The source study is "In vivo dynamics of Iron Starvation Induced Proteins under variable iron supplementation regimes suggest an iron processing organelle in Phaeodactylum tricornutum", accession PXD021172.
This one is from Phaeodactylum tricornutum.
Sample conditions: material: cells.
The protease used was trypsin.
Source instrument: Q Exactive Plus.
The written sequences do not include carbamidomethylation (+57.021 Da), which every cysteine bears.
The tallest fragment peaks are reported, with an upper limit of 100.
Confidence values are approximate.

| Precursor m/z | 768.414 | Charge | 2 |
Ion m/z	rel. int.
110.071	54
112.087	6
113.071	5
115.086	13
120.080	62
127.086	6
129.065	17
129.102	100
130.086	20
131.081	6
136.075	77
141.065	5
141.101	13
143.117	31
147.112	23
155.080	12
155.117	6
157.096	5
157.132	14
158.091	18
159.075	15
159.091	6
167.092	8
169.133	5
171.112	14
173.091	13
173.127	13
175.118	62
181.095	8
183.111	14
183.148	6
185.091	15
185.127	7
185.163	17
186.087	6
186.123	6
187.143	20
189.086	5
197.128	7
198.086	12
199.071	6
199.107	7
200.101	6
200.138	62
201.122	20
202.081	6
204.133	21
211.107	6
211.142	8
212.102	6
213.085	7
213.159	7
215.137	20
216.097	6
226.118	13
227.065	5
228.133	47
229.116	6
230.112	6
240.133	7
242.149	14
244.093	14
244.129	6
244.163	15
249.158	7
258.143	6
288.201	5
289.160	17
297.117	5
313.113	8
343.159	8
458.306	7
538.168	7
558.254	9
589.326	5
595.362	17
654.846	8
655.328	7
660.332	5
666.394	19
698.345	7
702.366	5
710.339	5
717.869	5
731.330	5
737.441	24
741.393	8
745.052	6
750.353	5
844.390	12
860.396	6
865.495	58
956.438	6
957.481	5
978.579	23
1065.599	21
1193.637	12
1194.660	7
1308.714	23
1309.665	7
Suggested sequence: NLDQSIQAAHAVLR (0.90)
Protein match: GOLD domain-containing protein (PTTT1_LOCUS13670, A0A8J9X334); Observed mass: 1534.813 Da
Peak assignments:
mz,ion
200.138,a(2)
175.118,y(1)
865.495,y(8)
110.071,immonium H
228.133,b(2)
737.441,y(7)
978.579,y(9)
1308.714,y(12)
1065.599,y(10)
666.394,y(6)
158.091,y(1)-NH3
595.362,y(5)
558.254,b(5)
343.159,b(3)
654.846,y(12)(2+)
458.306,y(4)
211.107,b(2)-NH3
112.087,immonium R-NH3
288.201,y(2)